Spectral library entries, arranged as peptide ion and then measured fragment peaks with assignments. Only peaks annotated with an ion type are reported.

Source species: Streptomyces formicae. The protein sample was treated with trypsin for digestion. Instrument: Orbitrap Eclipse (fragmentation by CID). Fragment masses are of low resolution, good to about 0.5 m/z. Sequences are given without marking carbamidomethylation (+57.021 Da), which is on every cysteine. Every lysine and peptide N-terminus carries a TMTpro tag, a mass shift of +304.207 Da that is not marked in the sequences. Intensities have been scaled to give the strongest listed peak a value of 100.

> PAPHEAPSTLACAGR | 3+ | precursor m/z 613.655
354.19 23 b4 2+
419.22 18 b5 2+
454.22 100 b6 2+
466.75 9 y9 2+
473.30 18 b2
502.30 3 y10 2+
534.24 10 y5
570.34 5 b3
587.81 6 b9-H2O 2+
644.30 4 b10-H2O 2+
647.31 6 y6
653.41 2 b10 2+
683.97 2 y13 2+
707.41 4 b4
748.40 3 y7
835.44 6 y8
907.47 8 b6
908.49 2 b6 M+1
932.48 79 y9
933.46 28 y9 M+1
1003.53 22 y10
1132.57 10 y11
1133.52 4 y11 M+1
Certainty: high

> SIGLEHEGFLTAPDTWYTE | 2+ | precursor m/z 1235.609
804.51 17 b5
805.51 10 b5 M+1
894.39 11 y7-NH3
911.45 87 y7
941.59 16 b6
982.45 26 y8
1030.52 53 b16 2+
1070.61 26 b7
1071.56 20 b7 M+1
1083.53 14 y9
1196.58 11 y10
1197.56 10 y10 M+1
1274.71 27 b9
1387.79 47 b10
1470.86 31 b11-H2O
1488.84 28 b11
1541.77 44 b12-H2O
1559.83 100 b12
1771.91 13 b14
Certainty: high

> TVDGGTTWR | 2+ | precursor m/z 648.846
344.20 3 y2-NH3
361.15 3 y2
406.24 7 b1
462.28 2 y3
505.36 5 b2
620.35 93 y5 or b3
639.85 30 precursor-H2O 2+
677.37 100 y6
678.33 8 y6 M+1
792.37 6 y7
835.45 5 b6
891.53 7 y8
892.36 2 y8 M+1
918.48 7 b7-H2O
936.51 8 b7
1094.54 2 a8
1104.60 3 b8-H2O
1122.53 4 b8
Certainty: high